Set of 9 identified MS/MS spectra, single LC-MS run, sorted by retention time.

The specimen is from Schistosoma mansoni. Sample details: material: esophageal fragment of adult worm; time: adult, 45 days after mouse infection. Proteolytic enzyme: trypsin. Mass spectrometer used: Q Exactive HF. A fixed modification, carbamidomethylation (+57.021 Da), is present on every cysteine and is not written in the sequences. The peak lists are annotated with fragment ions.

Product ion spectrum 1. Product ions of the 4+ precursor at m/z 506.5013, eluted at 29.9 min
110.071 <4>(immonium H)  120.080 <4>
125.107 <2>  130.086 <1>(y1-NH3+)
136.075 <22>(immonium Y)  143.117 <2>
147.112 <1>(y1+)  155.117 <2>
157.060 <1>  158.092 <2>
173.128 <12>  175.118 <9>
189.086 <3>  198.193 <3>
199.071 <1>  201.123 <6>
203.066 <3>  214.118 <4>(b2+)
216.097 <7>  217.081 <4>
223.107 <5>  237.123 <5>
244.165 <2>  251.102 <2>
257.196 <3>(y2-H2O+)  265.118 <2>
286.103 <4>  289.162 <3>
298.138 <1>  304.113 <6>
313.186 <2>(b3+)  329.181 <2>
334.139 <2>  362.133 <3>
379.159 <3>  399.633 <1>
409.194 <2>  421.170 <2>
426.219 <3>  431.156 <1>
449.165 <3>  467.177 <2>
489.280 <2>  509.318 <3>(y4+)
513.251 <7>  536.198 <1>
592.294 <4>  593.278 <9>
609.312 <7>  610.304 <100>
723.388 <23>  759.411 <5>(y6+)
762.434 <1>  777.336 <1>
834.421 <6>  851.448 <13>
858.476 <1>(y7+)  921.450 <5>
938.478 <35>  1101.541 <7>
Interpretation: VNVYNSDNASTVYSPHKK [90%]
Observed mass: 2021.976 Da; Order not fixed by the main ion series: V1-N2, Y4-T11, Y13-S14, P15-K17
Probable second peptide in the scan: LSDTYSQLPSHNR (3+), giving y1+ = 175.118, b2+ = 201.123, y2+ = 289.162, y3+ = 426.219, y4+ = 513.251, y5+ = 610.304, y6+ = 723.388, y7+ = 851.448, y8+ = 938.478, y9+ = 1101.541

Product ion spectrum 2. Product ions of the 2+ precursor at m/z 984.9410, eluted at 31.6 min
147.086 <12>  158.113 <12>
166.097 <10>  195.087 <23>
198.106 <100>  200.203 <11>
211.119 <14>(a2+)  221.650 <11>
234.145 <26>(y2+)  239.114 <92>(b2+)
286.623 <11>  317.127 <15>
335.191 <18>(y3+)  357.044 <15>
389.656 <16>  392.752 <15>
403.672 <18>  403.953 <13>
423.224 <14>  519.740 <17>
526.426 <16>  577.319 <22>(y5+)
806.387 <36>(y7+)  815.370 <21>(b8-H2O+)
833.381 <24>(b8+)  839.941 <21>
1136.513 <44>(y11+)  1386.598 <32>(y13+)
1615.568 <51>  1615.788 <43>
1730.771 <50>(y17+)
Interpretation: HTSGSLSYSGGENDELTSK [90%]
Observed mass: 1967.867 Da; Order not fixed by the main ion series: H1-T2, S3-L6, S7-Y8, S9-E12, N13-D14, E15-L16, S18-K19

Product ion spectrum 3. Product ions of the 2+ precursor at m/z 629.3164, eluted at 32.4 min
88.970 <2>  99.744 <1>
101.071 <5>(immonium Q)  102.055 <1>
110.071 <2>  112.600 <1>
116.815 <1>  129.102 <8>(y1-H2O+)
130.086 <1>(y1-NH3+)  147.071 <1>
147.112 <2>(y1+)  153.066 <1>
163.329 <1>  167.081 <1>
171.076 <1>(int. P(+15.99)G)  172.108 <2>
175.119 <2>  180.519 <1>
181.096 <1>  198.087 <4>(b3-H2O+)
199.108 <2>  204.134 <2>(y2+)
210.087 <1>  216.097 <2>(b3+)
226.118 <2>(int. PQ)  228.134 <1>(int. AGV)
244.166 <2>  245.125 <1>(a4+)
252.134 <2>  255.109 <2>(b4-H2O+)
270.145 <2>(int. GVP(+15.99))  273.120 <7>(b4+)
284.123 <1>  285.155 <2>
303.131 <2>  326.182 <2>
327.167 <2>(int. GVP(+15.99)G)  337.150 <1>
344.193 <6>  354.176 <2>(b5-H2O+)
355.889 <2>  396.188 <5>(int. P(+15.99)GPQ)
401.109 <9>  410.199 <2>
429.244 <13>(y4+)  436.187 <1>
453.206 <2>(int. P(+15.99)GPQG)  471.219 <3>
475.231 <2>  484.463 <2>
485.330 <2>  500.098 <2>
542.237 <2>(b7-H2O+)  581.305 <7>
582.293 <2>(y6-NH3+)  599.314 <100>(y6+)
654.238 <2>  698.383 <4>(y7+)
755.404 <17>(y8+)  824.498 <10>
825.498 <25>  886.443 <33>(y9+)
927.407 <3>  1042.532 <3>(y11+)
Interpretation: GSAGVMGVP(+15.99)GPQGK [99%]
Taxon: Schistosoma mansoni; Observed mass: 1256.618 Da; Order not fixed by the main ion series: G1-A3, P9-G10, P11-Q12

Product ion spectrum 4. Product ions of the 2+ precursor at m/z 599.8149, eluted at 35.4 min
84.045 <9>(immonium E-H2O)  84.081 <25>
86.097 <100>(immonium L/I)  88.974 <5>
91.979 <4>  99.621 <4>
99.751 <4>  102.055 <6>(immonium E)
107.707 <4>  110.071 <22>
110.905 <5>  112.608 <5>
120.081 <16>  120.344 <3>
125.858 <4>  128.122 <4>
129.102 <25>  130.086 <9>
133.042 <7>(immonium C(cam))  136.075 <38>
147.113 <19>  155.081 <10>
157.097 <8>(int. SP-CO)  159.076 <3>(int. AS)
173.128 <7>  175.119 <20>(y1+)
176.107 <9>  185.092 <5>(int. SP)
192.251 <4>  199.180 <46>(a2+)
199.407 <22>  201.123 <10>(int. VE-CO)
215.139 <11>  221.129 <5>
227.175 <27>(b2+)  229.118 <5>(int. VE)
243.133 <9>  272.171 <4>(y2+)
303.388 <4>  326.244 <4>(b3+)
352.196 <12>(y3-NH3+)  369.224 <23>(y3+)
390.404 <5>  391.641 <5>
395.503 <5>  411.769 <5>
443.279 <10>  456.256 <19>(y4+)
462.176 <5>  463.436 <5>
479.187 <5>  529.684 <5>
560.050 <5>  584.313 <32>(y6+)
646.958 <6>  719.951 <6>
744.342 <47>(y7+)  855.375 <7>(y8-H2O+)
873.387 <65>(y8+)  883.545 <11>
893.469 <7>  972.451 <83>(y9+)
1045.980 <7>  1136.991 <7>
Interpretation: LIVECGASPPR [99%]
Taxon: Schistosoma mansoni; Observed mass: 1197.615 Da; Order not fixed by the main ion series: G6-A7

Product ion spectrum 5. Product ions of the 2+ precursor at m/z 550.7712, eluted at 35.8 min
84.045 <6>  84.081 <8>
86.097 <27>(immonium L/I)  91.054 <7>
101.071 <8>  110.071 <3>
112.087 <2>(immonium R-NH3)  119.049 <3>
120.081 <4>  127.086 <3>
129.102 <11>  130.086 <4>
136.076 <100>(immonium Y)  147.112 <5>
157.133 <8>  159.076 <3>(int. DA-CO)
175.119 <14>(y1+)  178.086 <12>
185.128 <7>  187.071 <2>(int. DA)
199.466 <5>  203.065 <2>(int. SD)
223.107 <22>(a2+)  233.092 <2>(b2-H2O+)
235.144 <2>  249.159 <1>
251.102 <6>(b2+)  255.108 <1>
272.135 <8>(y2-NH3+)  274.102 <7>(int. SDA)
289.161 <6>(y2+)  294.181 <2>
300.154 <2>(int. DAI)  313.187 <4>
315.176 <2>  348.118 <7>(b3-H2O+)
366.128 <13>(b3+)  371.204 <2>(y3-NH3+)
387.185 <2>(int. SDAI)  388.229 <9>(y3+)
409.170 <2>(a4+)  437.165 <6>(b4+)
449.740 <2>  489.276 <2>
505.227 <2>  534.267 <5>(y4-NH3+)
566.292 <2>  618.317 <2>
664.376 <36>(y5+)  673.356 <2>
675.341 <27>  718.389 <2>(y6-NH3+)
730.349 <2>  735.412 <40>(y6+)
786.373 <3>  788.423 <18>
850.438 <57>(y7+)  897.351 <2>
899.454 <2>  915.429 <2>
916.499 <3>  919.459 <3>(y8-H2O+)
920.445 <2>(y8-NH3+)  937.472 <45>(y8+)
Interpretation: YSDAIYVNR [99%]
Observed mass: 1099.528 Da; Order not fixed by the main ion series: I5-Y6
Probable second peptide in the scan: LAQLGESNLR (2+), giving b2+ = 185.128, b3+ = 313.187, y4+ = 489.276, y5+ = 618.317, y6+ = 675.341, y7+ = 788.423

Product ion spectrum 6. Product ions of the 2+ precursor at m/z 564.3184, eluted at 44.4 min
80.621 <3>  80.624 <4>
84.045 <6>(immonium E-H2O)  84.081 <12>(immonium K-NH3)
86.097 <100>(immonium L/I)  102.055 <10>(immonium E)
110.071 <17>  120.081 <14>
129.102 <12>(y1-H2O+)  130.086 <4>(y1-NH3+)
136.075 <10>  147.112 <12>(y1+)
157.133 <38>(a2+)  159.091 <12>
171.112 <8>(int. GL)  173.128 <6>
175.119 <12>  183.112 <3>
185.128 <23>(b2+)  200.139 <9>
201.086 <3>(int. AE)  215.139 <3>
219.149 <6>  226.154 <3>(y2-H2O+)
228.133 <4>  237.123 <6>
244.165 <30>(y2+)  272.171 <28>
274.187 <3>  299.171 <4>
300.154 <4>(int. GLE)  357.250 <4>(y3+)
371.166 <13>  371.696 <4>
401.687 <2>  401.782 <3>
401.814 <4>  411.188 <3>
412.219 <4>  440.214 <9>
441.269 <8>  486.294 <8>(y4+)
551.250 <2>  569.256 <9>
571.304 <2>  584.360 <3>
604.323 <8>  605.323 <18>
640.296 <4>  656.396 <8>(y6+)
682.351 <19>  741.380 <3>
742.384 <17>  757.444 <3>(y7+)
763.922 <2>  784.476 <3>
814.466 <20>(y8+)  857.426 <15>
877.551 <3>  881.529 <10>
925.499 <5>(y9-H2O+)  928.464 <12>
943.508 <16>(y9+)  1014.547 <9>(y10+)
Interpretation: LAEGTGLEIPK [99%]
Observed mass: 1126.622 Da; Order not fixed by the main ion series: G6-L7

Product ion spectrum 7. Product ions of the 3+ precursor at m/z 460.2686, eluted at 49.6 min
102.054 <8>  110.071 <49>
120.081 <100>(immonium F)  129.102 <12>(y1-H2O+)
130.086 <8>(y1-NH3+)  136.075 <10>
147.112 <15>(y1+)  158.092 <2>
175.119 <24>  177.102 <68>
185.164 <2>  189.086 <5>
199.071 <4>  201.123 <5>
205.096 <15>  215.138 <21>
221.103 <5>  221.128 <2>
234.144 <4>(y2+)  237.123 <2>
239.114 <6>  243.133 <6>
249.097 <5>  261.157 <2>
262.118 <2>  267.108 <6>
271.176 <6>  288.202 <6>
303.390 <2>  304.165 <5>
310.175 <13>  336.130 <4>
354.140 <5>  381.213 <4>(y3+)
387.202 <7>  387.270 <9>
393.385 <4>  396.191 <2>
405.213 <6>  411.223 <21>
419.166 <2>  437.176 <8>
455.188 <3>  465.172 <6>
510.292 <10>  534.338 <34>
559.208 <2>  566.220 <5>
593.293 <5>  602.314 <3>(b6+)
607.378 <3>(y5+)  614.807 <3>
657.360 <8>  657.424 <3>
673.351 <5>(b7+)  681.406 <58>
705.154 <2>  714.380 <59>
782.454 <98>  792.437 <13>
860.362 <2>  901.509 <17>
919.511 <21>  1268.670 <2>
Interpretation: KTVDSAAVILFSK [98%]
Observed mass: 1377.784 Da; Order not fixed by the main ion series: K1-A6
Probable second peptide in the scan: IESEHTFFVIR (3+), giving y1+ = 175.119, b2+ = 243.133, y2+ = 288.202, y3+ = 387.270, y4+ = 534.338, y5+ = 681.406, y6+ = 782.454, y7+ = 919.511

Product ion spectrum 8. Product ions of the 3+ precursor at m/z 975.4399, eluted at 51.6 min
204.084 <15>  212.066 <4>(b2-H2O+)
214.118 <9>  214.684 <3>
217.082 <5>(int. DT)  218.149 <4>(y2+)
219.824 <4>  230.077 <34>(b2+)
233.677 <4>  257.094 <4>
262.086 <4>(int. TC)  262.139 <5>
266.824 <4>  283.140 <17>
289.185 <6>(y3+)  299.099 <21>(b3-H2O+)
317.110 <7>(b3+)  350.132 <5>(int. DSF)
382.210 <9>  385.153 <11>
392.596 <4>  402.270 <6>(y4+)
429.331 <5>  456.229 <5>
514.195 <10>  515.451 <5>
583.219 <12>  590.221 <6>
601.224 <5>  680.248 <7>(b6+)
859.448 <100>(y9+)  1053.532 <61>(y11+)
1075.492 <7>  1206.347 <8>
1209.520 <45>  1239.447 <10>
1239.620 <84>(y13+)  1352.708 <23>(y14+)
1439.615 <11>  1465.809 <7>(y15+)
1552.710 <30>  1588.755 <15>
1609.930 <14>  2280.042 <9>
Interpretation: NDSFDTCM(+15.99)SEGQALISVGHPSSGEIAAK [90%]
Taxon: Schistosoma mansoni; Observed mass: 2923.298 Da; Order not fixed by the main ion series: N1-D2, F4-T6, C7-A13, S16-V17, G18-H19, P20-E24, A27-K28

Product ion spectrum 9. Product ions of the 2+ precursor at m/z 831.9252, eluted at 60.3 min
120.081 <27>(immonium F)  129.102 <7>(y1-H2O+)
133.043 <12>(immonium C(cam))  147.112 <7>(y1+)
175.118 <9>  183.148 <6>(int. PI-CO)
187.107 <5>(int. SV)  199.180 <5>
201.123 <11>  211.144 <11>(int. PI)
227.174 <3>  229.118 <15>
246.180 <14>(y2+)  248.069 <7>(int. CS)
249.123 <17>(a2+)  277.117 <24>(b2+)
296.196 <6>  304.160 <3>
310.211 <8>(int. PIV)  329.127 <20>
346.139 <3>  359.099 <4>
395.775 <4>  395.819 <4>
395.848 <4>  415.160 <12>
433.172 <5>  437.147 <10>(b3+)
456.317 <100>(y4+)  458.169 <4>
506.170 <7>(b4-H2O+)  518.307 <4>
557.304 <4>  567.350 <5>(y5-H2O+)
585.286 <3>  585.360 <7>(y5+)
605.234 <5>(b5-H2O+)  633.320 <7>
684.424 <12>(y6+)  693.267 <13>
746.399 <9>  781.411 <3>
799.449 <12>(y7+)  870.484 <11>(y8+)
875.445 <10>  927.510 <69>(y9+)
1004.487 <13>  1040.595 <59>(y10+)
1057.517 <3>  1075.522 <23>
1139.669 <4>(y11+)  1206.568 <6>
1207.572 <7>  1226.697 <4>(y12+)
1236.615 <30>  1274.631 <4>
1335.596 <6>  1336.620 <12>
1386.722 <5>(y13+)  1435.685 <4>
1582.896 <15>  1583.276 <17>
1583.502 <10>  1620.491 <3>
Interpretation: FECSVLGADVEPIVK [99%]
Observed mass: 1661.836 Da; Order not fixed by the main ion series: F1-E2, P12-I13
Probable second peptide in the scan: EVVEMAEELTVEER (2+), giving y1+ = 175.118, b2+ = 229.118, y2+ = 304.160, y5+ = 633.320, y6+ = 746.399, y7+ = 875.445, y8+ = 1004.487, y9+ = 1075.522, y10+ = 1206.568, y11+ = 1335.596